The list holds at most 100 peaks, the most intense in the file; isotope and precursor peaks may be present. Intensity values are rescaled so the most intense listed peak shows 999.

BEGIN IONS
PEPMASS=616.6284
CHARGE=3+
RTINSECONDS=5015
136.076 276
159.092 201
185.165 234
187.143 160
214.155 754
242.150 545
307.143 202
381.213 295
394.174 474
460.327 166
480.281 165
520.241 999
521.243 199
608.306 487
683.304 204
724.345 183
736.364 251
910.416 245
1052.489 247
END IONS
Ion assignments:
m/z 381.213: y3+ +SFK
m/z 480.281: y4+ +V
m/z 724.345: y6+ +DE
m/z 910.416: y8+ +DA
m/z 1052.489: y10+ +AA
m/z 242.150: b2+ +[+57.0215]-AI
m/z 520.241: b4+ +YD
m/z 683.304: b5+ +Y
m/z 214.155: a2+
m/z 136.076: imm Y
m/z 521.243: b4+ isotope
Peptide: [+57.0215]-AIYDYIAADADEVSFK
Certainty: 75%
Not ruled out: none close
Observed mass: 1846.863 Da

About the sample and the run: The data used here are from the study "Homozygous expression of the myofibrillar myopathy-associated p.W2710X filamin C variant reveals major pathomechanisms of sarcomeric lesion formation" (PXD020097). The biological source of the sample is Mus musculus. Recorded for this sample: material: soleus muscle fiber sarcoplasm, laser-microdissected; extract: tryptic digest. The digest was prepared with trypsin. The mass spectrometer was Q Exactive.